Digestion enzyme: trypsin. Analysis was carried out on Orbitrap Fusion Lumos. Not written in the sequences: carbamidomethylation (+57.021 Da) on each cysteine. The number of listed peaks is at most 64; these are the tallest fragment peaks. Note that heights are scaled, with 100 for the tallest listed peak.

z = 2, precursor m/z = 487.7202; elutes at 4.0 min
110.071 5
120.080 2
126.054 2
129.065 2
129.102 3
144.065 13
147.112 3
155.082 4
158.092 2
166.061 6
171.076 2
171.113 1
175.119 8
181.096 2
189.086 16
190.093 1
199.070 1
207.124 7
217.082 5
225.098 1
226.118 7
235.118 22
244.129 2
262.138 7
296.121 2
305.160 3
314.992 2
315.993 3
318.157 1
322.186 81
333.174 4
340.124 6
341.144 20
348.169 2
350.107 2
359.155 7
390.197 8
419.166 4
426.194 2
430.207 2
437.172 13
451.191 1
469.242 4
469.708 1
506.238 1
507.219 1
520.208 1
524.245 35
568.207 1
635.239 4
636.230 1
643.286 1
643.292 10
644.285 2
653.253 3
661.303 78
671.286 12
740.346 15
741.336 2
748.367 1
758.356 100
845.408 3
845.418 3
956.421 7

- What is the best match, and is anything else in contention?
  1. DTPHSDFR (0.99)

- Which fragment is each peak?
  {"758.356": "y6", "322.186": "y2", "661.303": "y5", "524.245": "y4", "235.118": "int(PH)", "189.086": "a2", "740.346": "y6-H2O", "643.292": "y5-H2O", "175.119": "y1", "207.124": "int(PH-CO)", "340.124": "int(HSD)", "110.071": "imm H", "217.082": "b2", "635.239": "b6-H2O", "653.253": "b6", "305.160": "y2-NH3", "158.092": "y1-NH3", "741.336": "y6-NH3", "296.121": "b3-H2O", "120.080": "imm F", "430.207": "y7 2+", "225.098": "int(HS)", "451.191": "b4", "506.238": "y4-H2O", "507.219": "y4-NH3", "199.070": "b2-H2O", "520.208": "b5-H2O"}

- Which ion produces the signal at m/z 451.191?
  m/z 451.191 = b4; the first 4 residues (DTPH), charge 1+.

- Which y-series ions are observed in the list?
  y1, y2, y4, y5, y6 and y7.